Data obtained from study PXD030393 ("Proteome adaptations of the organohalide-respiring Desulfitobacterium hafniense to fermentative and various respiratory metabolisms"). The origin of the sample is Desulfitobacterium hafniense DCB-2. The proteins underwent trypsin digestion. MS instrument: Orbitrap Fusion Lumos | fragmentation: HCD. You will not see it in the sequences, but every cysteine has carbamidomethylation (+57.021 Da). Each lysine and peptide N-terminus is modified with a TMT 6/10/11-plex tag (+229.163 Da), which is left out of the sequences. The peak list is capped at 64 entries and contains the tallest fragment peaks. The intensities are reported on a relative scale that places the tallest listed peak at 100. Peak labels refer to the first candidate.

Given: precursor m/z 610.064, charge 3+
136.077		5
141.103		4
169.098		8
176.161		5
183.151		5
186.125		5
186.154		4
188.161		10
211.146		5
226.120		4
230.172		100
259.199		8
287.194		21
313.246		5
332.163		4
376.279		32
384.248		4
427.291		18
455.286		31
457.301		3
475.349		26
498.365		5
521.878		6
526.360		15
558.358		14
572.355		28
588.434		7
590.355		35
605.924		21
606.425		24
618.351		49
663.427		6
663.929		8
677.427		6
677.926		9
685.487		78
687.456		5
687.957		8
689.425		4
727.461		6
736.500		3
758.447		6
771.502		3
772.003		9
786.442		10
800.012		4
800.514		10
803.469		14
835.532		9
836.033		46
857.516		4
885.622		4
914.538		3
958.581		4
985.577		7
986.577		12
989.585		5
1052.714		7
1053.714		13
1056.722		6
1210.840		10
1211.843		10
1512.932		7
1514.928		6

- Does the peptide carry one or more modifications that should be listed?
  No modification to report.

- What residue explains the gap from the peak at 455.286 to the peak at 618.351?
  A difference of 163.065 is observed; it matches tyrosine (Y), residue mass 163.063.

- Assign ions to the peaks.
  imm(Y) = 136.077, int(PA-CO) = 141.103, int(PA) = 169.098, int(PI-CO) = 183.151, int(PI) = 211.146, cleaved tag = 230.172, a1 = 259.199, b1 = 287.194, int(PAY) = 332.163, y1 = 376.279, b2 = 384.248, a3 = 427.291, b3 = 455.286, y2 = 475.349, y5++ = 521.878, int(PAK) = 526.360, b7++ = 572.355, y3 = 588.434, a4 = 590.355, y7++ = 605.924, y7++ iso1 = 606.425, b4 = 618.351, b9++ = 677.427, b9++ iso1 = 677.926, y4 = 685.487, y8++ = 687.456, int(YPAK) = 689.425, int(PAKPI) = 736.500, a6 = 758.447, y10++ = 771.502, b6 = 786.442, int(PAYPAK) = 857.516, y7 = 1210.840, y7 iso1 = 1211.843

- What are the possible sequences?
  1. GPAYPAKPIVK, 99%

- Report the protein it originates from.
  Radical SAM domain protein (Dhaf_4919, B8G0H7), residues 101 to 111.

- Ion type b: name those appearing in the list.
  b1, b2, b3, b4, b6, b7 and b9.

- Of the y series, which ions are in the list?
  y1, y2, y3, y4, y5, y7, y8 and y10.

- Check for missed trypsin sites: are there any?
  None.